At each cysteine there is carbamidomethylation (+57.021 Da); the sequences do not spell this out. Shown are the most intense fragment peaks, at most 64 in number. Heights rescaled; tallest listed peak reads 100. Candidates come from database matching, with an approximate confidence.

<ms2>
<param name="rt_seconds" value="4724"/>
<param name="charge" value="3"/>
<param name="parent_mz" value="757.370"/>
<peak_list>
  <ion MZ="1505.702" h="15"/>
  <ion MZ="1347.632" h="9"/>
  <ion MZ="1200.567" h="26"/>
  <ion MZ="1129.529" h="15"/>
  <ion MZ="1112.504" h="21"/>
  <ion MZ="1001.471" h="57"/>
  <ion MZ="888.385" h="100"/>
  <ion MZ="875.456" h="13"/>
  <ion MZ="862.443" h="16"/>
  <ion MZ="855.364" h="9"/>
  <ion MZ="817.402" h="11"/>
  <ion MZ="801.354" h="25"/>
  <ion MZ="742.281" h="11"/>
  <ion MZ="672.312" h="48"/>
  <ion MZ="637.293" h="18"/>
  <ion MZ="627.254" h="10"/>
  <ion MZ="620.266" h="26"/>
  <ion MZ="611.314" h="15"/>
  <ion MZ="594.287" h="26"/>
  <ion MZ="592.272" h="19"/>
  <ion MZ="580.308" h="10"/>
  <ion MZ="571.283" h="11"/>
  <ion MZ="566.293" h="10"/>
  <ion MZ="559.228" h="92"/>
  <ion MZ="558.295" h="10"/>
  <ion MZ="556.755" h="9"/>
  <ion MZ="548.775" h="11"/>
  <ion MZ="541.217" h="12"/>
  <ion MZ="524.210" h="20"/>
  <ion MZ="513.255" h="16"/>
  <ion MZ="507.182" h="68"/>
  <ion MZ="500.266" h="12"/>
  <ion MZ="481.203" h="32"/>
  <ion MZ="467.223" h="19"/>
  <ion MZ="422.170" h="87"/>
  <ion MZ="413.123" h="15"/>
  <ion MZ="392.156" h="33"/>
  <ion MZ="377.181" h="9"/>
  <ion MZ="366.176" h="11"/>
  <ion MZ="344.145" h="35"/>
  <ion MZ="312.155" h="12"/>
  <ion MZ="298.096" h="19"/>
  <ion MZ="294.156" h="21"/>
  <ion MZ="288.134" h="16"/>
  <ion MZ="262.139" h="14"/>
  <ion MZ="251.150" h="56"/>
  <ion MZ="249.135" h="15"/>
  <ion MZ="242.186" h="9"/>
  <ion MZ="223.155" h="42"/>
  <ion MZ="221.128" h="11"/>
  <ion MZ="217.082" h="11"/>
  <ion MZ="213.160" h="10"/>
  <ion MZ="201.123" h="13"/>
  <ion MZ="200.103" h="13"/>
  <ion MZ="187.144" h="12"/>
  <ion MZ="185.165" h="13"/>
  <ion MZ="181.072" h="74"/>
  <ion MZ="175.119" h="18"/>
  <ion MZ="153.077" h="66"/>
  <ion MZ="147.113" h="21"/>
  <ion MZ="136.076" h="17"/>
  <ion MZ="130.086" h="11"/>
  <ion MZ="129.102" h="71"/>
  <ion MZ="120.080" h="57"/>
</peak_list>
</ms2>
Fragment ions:
- y1 +K, 147.11
- y2 +D, 262.14
- y3 +C, 422.17
- y4 +H, 559.23
- y5 +L, 672.31
- y6 +E, 801.35
- y7 +S, 888.39
- y8 +L, 1001.47
- y9 +Q, 1129.53
- y10 +A, 1200.57
- y11 +F, 1347.63
- y13 +GT, 1505.70
- y14++ +K, 817.40
- b1 +[+43.0058]-H, 181.07
- b2 +L, 294.16
- b4 +DD, 524.21
- b5 +L, 637.29
- b10++, 571.28
- y1-H2O, 129.10
- y1-NH3, 130.09
- y4-H2O, 541.22
- y9-NH3, 1112.50
- y9-NH3++, 556.76
- y10-NH3++, 592.27
- a1, 153.08
- int. AQ, 200.10
- int. LS, 201.12
- int. SE, 217.08
- int. LH-CO, 223.16
- int. LK, 242.19
- int. LH, 251.15
- int. HC, 298.10
- int. LDD, 344.15
- int. GTFA, 377.18
- int. HCD, 413.12
- int. SELH, 467.22
- immonium F, 120.08
Matches:
#1 [+43.0058]-HLDDLKGTFAQLSELHCDK (prob. 99%)
Theoretical neutral mass: 2269.0797 Da
Bonds covered: 16 of 18
Precursor neutral mass: 2269.088 Da

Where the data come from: Taxonomy: Homo sapiens. Sample conditions: clinical group: histologically normal; time: fetal; material: liver; extract: basic reversed-phase peptide fractionation; method: basic reversed-phase fractionation, LTQ Orbitrap Elite; fraction: 25. The enzyme used for digestion was trypsin. Acquired with HCD fragmentation.